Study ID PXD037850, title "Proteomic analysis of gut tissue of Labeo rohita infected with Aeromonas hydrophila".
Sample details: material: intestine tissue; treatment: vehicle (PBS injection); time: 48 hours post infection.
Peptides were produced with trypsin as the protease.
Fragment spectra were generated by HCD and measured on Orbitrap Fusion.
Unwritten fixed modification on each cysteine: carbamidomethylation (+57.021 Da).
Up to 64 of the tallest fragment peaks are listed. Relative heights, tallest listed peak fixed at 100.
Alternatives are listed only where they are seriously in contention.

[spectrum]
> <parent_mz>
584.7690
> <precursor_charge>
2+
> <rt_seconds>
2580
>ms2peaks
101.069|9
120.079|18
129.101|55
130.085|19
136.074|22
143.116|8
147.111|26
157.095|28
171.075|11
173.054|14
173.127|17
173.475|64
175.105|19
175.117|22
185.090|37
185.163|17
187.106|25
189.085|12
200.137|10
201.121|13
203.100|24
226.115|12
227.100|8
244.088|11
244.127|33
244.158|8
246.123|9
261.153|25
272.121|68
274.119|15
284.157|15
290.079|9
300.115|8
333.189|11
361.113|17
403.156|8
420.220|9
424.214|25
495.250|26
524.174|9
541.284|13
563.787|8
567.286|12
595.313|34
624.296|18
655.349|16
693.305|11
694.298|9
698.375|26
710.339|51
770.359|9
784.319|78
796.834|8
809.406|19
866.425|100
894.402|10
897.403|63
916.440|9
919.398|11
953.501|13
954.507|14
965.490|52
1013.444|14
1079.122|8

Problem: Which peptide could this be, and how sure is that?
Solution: DGVICEAYNK
Assignment confidence: 99%
Other candidates: none

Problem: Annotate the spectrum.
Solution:
* 147.111 = y1
* 261.153 = y2
* 424.214 = y3
* 495.250 = y4
* 624.296 = y5
* 784.319 = y6
* 897.403 = y7
* 173.054 = b2
* 272.121 = b3
* 129.101 = y1-H2O
* 130.085 = y1-NH3
* 244.127 = a3
* 361.113 = CEA internal
* 524.174 = CEAY internal
* 136.074 = Y immonium
Probably co-isolated: TTVGVDGTVYR (2+, m/z 584.30): y1 175.117, b2 203.100, y5 595.313, y6 710.339, y7 809.406, y8 866.425, y9 965.490